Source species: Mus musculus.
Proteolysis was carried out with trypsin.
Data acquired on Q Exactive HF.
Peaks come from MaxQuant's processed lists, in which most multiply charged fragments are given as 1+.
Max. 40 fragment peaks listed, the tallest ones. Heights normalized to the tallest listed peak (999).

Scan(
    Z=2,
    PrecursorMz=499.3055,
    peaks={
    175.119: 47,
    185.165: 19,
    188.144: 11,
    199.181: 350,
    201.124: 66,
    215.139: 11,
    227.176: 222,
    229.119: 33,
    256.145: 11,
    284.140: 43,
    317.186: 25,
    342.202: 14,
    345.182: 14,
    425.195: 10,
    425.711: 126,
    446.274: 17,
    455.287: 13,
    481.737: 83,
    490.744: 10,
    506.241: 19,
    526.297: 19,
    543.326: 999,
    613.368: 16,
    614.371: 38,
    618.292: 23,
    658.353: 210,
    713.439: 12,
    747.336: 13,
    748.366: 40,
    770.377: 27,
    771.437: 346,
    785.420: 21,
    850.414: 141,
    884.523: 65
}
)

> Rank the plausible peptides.
LLIDPASLR, 99%

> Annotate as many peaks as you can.
175.12 is y1, 446.27 is y4, 543.33 is y5, 658.35 is y6, 771.44 is y7, 884.52 is y8, 227.18 is b2, 455.29 is b4, 526.30 is y5-NH3, 199.18 is a2, 201.12 is internal SL, 229.12 is internal ID, 342.20 is internal LID

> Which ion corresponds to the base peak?
The peak at m/z 543.326 is assigned to y5, which represents the last 5 residues (PASLR), charge 1+.

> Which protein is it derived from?
Isoleucine--tRNA ligase, cytoplasmic (Iars1, Q8BU30), residues 786 to 794.